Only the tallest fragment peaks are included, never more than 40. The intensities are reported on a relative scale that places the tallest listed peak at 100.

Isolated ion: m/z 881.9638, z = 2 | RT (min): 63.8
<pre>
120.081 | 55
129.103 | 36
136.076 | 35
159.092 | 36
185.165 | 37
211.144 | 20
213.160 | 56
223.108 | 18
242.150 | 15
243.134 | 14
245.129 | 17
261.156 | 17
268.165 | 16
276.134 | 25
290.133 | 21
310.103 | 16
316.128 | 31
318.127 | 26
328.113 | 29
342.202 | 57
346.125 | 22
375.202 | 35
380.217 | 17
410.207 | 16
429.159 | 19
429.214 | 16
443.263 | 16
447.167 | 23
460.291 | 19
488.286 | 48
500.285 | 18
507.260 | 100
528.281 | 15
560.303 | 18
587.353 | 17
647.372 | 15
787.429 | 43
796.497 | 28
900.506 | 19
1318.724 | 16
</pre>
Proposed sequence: EDTVTGFLLGGIGELNK
Posterior probability: 90%
Other possibilities: none close
Modified residues: none; Calculated monoisotopic mass: 1761.9149 Da; Share of listed intensity explained: 26%; Bonds covered: 6 of 16; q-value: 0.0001; From protein: V-type proton ATPase subunit F (Atp6v1f, Q9D1K2); Protein positions: 14-30; Protein's organism: Mus musculus; Measured neutral mass: 1761.913 Da; Termini: one end was not made by the enzyme
Interpreted peaks: 261.156 [y(2)]; 560.303 [y(5)]; 787.429 [y(8)]; 900.506 [y(9)]; 1318.724 [y(13)]; 346.125 [b(3)]; 129.103 [y(1)-H2O]; 328.113 [b(3)-H2O]; 318.127 [a(3)]; 120.081 [F immonium]

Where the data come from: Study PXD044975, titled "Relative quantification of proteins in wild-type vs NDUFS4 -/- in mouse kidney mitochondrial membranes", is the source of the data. The biological source of the sample is Mus musculus. Sample conditions: material: kidney mitochondrial membranes; genotype: Ndufs4 knockout (-/-); health: Leigh syndrome model; time: age 4-5 weeks. Proteolysis: trypsin. Instrument = Q Exactive HF; fragmentation = HCD.